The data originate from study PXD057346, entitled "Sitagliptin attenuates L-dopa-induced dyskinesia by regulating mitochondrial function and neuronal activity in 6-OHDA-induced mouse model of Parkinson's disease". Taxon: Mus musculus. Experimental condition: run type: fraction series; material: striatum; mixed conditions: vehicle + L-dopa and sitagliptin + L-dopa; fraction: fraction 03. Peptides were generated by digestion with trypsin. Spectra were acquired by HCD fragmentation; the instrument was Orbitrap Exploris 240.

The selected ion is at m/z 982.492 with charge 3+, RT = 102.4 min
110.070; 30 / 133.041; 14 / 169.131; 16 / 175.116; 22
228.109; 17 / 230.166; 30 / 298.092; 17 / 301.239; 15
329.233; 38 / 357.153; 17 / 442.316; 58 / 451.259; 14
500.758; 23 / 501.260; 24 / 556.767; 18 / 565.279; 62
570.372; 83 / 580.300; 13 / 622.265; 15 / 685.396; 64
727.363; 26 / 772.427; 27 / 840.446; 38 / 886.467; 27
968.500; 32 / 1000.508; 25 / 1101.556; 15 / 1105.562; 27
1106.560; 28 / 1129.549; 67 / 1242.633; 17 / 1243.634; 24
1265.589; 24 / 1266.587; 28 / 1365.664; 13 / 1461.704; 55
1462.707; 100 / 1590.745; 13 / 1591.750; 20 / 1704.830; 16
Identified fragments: 175.116 is y1, 451.259 is y3, 580.300 is y4, 727.363 is y5, 840.446 is y6, 968.500 is y7, 1105.562 is y8, 1265.589 is y9, 1461.704 is y11, 1590.745 is y12, 329.233 is b1, 442.316 is b2, 570.372 is b3, 685.396 is b4, 772.427 is b5, 886.467 is b6, 1000.508 is b7, 1129.549 is b8, 1242.633 is b9, 301.239 is a1, 1101.556 is a8, 298.092 is internal C(+57.02)H, 357.153 is internal PVC(+57.02), 622.265 is internal PVC(+57.02)HQ, 110.070 is Imm-H, 133.041 is Imm-C(cam), 230.166 is intact tag, 1106.560 is y8 isotope, 1243.634 is b9 isotope, 1266.587 is y9 isotope, 1591.750 is y12 isotope
Top candidate: (+229.16)-VIQDSNNELLEPVC(+57.02)HQLFELYR, probability 99%
Modifications: a TMT 6/10/11-plex tag on the N-terminus and carbamidomethylation on C14 | Molecular formula: C128[13C]4H206N33[15N]O40S